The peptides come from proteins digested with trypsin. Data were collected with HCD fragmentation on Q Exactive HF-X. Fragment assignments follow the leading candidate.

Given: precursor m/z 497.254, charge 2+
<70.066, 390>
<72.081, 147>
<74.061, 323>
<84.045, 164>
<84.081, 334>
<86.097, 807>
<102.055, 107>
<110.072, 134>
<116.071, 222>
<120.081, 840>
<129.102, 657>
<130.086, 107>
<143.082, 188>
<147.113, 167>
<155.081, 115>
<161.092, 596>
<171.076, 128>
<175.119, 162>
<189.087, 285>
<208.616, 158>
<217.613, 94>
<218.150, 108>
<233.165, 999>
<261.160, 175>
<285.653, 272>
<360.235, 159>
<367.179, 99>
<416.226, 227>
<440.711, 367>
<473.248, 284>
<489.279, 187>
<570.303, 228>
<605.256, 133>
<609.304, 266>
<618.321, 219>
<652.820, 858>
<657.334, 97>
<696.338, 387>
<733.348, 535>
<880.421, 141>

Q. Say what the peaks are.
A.
147.113: y1 +K
360.235: y3 +GR
489.279: y4 +E
618.321: y5 +E
733.348: y6 +D
367.179: y6²⁺
880.421: y7 +F
440.711: y7²⁺
261.160: b2 +LF
129.102: y1-H2O
130.086: y1-NH3
233.165: a2
84.045: imm. E-H2O
84.081: imm. K-NH3
86.097: imm. L/I
102.055: imm. E
120.081: imm. F

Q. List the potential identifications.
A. {"LFDEEGRK": "very strong, 99%"}
Probably co-isolated: TSSGFRAESPGPGSR/3 at m/z 498.24, with y1 175.119, b2 189.087, y4 416.226, y5 473.248, y6 570.303, y7 657.334